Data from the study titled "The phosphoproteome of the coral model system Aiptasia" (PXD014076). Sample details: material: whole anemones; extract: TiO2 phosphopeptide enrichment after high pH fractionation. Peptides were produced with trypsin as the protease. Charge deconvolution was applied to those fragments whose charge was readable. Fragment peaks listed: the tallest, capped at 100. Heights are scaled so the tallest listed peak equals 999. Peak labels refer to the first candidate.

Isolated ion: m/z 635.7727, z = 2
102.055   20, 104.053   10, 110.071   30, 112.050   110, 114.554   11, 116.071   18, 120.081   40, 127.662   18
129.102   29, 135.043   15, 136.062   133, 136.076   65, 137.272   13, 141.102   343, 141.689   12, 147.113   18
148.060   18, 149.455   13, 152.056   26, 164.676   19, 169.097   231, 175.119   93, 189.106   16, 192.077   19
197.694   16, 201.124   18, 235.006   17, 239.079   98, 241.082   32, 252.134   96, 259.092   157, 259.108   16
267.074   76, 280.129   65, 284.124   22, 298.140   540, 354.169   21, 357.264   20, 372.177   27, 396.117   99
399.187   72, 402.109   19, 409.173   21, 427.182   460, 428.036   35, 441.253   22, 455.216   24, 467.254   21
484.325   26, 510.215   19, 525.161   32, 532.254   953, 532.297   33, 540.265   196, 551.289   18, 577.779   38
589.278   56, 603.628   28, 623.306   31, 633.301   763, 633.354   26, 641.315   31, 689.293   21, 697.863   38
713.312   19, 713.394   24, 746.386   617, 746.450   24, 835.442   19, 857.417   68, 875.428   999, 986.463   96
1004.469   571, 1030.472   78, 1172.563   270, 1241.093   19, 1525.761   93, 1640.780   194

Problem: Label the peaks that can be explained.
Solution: 102.06 -> Imm-E | 104.05 -> Imm-M | 169.10 -> b2-H3PO4 | 175.12 -> y1 | 239.08 -> a2 | 241.08 -> int EE-H2O | 259.09 -> int EE | 267.07 -> b2 | 298.14 -> b3-H3PO4 | 354.17 -> int EEL-H2O | 372.18 -> int EEL | 396.12 -> b3 | 427.18 -> b4-H3PO4 | 525.16 -> b4 | 532.25 -> y4 | 540.27 -> b5-H3PO4 | 633.30 -> y5 | 641.32 -> b6-H3PO4 | 746.39 -> y6 | 857.42 -> y7-H2O | 875.43 -> y7 | 986.46 -> y8-H2O | 1004.47 -> y8

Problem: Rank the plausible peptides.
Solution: S[+79.9663]VEELTPMER 99%

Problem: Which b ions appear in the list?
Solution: b2, b3 and b4.

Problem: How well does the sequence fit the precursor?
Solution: With a calculated m/z of 635.7729, the error comes to -0.3 ppm.

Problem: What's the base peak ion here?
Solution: Peak m/z 875.428 -> y7: the last 7 residues (ELTPMER), charge 1+.

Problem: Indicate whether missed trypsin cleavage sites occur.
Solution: Missed cleavages: none.